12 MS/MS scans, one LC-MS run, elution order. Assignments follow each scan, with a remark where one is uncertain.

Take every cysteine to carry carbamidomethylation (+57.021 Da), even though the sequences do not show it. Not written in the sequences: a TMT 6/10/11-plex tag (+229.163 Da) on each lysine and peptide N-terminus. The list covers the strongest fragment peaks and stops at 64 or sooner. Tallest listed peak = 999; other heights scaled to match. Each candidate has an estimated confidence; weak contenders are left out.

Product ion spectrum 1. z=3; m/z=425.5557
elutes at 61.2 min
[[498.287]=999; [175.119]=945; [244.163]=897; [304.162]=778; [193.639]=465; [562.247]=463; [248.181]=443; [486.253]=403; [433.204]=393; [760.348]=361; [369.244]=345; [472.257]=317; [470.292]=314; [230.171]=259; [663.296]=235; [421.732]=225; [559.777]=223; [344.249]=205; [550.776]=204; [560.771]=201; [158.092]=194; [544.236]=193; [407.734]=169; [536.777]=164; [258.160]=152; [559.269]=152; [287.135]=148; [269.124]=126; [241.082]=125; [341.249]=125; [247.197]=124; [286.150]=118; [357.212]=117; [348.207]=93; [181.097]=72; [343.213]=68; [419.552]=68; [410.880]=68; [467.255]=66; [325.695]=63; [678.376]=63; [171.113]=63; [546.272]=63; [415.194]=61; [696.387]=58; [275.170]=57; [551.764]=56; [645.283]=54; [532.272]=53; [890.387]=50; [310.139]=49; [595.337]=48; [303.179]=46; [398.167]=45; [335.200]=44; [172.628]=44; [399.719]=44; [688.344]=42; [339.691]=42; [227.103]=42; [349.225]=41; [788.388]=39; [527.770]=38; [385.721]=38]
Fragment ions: none
Top hit: not identified
Neutral mass: 1273.645 Da

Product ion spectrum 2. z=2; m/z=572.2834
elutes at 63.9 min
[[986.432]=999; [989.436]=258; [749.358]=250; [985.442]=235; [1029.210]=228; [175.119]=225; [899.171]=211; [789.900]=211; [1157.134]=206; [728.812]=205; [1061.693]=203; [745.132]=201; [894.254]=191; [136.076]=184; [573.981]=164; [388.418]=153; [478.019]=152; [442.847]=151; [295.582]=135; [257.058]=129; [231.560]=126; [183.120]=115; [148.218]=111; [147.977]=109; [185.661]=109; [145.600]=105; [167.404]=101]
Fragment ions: none
Top hit: unidentified
Neutral mass: 1142.552 Da

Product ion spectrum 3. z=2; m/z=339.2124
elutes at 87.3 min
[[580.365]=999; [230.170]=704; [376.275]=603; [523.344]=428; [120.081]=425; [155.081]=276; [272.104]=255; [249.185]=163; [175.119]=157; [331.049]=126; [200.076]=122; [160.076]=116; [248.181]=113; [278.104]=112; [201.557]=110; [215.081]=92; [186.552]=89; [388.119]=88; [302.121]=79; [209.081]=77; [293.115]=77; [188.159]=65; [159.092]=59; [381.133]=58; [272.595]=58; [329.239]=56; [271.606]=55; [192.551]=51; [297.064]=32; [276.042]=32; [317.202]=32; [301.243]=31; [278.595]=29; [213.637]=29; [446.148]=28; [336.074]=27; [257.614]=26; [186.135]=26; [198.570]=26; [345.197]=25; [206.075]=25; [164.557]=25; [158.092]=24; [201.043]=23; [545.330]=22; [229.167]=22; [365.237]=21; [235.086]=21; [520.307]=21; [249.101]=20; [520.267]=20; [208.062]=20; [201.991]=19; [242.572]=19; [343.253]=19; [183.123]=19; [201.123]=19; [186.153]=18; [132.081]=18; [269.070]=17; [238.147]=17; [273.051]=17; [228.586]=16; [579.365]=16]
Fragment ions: none
Top hit: unidentified
Neutral mass: 676.410 Da

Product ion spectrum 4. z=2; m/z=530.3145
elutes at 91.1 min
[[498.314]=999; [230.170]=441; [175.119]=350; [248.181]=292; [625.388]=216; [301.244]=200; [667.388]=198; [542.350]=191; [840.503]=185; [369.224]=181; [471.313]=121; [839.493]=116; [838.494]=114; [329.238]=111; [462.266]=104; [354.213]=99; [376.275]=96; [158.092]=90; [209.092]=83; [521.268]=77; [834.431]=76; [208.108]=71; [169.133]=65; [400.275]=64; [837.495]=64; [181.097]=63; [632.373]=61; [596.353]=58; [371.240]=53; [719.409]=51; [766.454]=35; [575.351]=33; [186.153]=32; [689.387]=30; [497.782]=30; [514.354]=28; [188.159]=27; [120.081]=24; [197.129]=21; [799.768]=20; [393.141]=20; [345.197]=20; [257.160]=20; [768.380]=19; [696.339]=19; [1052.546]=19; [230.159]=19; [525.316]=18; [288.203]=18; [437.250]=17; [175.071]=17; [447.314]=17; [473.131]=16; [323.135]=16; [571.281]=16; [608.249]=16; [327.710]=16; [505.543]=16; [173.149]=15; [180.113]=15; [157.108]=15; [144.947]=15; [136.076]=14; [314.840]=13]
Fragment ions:
175.119 y1 +R
371.240 y3 +PV
329.238 b1 +V
400.275 b2 +A
471.313 b3 +A
542.350 b4 +A
689.387 b5 +M(ox)
157.108 y1-H2O
158.092 y1-NH3
257.160 y2-NH3
354.213 y3-NH3
525.316 y5-CH4SO
596.353 y6-CH4SO
667.388 y7-CH4SO
625.388 b5-CH4SO
301.244 a1
514.354 a4
498.314 precursor-CH4SO²⁺
230.170 tag ion
Top hit: VAAAM(ox)PVR
Confidence: 75%
Other contenders: none close
Neutral mass: 1058.614 Da

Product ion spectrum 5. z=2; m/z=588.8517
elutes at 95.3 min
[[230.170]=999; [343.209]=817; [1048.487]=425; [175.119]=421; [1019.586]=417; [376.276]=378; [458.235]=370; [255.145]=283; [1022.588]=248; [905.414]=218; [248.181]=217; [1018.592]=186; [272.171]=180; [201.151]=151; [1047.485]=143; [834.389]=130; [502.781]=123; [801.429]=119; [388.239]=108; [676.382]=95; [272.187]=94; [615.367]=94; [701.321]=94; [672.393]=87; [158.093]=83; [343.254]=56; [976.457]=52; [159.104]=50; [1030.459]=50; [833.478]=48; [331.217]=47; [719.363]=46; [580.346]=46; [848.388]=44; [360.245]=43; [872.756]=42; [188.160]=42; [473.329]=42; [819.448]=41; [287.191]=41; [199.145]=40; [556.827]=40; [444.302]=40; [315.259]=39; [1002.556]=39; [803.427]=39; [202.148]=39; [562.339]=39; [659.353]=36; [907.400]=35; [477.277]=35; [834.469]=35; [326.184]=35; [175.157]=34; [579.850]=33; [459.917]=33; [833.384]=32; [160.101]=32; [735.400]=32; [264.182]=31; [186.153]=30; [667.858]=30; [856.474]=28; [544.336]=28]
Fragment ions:
376.276 y1 +K
562.339 y3 +GE
676.382 y4 +N
287.191 b1 +G
388.239 b2 +T
615.367 b4 +LN
672.393 b5 +G
801.429 b6 +E
659.353 y4-NH3
360.245 a2
473.329 a3
579.850 precursor-H2O²⁺
230.170 tag ion
580.346 precursor-H2O²⁺+i
Top hit: GTLNGEK
Confidence: 85%
Other contenders: none close
Chemical formula: C45[13C]8H91N11[15N]2O16; Protein: Ubiquitin carboxyl-terminal hydrolase 30 (USP30, Q70CQ3); Neutral mass: 1175.689 Da

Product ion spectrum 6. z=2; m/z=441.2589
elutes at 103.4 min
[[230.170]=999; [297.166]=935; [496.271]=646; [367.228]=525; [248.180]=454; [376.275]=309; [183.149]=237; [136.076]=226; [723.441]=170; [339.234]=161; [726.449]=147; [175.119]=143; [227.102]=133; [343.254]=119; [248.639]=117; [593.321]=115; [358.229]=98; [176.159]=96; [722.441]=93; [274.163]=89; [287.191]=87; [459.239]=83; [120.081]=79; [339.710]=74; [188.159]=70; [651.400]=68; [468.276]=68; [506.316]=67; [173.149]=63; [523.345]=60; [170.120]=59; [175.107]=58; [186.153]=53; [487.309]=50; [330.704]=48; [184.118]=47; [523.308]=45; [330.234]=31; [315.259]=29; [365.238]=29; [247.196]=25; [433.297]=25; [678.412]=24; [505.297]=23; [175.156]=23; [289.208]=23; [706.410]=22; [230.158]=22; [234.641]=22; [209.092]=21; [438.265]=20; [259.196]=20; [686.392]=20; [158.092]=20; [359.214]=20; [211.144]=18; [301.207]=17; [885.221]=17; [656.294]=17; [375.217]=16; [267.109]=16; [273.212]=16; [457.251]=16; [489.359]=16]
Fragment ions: none
Top hit: none found
Neutral mass: 880.503 Da

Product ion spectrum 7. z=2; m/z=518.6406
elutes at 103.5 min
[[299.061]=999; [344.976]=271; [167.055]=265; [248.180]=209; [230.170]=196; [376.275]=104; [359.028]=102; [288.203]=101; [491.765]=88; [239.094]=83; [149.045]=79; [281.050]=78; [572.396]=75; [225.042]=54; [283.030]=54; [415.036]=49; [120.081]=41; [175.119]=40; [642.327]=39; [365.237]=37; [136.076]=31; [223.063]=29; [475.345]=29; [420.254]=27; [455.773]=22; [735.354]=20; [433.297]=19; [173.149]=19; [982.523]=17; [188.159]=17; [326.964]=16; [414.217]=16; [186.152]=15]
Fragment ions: none
Top hit: unassigned
Neutral mass: 1035.267 Da

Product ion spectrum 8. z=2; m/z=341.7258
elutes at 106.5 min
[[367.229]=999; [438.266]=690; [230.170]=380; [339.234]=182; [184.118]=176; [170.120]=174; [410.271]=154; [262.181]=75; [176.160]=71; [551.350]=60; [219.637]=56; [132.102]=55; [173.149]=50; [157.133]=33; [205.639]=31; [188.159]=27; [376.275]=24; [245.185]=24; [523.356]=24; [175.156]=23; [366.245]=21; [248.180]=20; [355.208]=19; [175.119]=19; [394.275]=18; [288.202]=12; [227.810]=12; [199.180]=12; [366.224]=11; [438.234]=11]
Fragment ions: none
Top hit: unknown
Neutral mass: 681.437 Da

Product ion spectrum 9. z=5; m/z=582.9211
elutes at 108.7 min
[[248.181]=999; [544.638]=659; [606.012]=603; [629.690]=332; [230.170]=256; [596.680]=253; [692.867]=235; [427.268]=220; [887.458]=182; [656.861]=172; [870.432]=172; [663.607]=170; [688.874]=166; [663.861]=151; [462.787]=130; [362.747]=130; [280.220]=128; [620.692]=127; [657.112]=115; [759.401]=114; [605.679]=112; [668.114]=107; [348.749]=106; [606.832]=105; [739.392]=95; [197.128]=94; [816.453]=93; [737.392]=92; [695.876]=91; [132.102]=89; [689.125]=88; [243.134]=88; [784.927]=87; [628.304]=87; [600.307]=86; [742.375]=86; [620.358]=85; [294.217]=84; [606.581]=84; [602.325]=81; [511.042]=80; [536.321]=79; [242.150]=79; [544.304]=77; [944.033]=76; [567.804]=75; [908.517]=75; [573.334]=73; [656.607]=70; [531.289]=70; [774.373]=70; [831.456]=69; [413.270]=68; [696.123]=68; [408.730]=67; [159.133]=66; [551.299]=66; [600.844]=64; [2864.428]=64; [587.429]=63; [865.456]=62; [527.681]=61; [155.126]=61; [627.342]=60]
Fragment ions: none
Top hit: unassigned
Neutral mass: 2909.569 Da

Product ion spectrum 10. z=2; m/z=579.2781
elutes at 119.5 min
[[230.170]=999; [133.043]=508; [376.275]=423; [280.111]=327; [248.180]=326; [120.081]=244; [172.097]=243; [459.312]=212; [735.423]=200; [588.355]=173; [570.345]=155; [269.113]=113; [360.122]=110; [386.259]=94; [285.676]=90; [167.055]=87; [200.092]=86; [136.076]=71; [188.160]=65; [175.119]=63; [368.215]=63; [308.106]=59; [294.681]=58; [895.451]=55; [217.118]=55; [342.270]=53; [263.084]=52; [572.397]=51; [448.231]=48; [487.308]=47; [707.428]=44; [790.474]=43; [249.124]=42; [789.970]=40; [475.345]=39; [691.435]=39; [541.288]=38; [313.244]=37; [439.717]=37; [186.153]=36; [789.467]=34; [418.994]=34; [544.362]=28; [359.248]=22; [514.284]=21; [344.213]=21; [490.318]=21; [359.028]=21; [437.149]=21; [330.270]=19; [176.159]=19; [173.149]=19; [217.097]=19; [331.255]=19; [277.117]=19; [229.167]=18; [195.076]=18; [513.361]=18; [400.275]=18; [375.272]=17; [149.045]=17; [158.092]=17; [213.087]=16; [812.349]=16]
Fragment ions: none
Top hit: unknown
Neutral mass: 1156.542 Da

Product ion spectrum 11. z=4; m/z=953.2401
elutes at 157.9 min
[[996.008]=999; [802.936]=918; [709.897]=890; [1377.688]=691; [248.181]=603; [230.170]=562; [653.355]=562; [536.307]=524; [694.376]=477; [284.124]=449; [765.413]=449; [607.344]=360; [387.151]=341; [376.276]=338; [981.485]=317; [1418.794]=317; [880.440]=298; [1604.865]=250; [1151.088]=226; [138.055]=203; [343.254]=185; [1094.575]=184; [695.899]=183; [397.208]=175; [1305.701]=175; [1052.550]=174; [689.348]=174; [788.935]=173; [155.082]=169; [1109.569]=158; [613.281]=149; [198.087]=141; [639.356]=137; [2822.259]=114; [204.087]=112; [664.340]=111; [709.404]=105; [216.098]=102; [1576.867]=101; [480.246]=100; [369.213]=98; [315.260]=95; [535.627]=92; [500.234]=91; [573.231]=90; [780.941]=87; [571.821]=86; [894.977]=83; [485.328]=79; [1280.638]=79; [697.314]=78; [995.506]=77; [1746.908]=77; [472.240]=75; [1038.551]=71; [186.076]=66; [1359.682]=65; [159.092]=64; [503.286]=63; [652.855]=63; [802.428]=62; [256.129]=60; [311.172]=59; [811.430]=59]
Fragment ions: none
Top hit: no reliable match
Neutral mass: 3808.931 Da

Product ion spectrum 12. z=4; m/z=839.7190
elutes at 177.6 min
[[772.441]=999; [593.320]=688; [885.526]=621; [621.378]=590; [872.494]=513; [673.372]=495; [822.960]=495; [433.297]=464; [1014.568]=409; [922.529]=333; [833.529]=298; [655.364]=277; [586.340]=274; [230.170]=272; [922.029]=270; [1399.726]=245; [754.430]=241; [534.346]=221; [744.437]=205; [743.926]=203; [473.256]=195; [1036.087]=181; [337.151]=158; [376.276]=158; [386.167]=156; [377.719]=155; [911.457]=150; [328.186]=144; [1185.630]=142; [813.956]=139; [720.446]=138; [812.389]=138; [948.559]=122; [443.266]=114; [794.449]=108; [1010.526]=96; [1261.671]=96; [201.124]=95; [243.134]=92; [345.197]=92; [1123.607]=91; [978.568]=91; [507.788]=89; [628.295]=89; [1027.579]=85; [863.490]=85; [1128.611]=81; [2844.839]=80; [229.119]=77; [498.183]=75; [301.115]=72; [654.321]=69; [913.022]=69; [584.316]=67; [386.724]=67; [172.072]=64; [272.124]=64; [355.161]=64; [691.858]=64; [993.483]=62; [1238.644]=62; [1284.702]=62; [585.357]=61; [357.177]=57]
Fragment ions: none
Top hit: unidentified
Neutral mass: 3354.847 Da

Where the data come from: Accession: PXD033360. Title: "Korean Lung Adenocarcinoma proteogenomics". Sample from Homo sapiens. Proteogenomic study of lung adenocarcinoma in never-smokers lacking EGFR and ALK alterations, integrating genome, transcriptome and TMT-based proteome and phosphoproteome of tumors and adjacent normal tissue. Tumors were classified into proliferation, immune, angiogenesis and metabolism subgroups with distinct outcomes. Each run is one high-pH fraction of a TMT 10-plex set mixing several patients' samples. Recorded for this sample: material: lung tissue; clinical group: never-smoker lung adenocarcinoma without EGFR or ALK alteration; extract: tryptic peptides, high-pH reversed-phase fraction, global proteome; fraction: 18. The peptides come from proteins digested with trypsin. How were the spectra acquired? On Q Exactive, using HCD.